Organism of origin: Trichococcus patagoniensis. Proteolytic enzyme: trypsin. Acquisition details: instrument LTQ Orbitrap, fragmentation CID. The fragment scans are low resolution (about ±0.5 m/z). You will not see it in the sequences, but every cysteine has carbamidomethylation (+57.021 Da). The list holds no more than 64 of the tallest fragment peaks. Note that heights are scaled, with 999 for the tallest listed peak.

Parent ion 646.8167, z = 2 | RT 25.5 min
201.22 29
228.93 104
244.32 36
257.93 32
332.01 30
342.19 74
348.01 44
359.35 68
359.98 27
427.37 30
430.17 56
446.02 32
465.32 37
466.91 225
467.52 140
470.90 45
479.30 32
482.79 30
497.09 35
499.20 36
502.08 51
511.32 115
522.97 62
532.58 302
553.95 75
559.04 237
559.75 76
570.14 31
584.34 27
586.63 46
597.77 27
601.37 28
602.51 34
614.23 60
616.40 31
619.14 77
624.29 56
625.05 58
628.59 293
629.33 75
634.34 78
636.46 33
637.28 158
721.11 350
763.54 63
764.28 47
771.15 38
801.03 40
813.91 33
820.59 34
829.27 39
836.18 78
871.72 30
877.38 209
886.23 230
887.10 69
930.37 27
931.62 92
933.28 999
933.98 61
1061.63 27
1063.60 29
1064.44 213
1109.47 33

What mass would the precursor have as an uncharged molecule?
Result 1291.619 Da; calc: (m/z − 1.00728) × 2.

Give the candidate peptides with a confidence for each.
EVMPDPIYNSK
P(correct): 0.99
Close rivals: nothing close

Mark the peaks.
228.93 b2 | 332.01 a3 | 348.01 y3 | 359.98 b3 | 466.91 y8²⁺ | 511.32 y4 | 532.58 y9²⁺ | 624.29 y5 | 721.11 y6 | 764.28 b7-H2O | 836.18 y7 | 933.28 y8 | 1064.44 y9

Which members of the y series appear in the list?
y3, y4, y5, y6, y7, y8 and y9.

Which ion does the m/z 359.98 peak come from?
m/z 359.98: b3, the first 3 residues (EVM), charge 1+.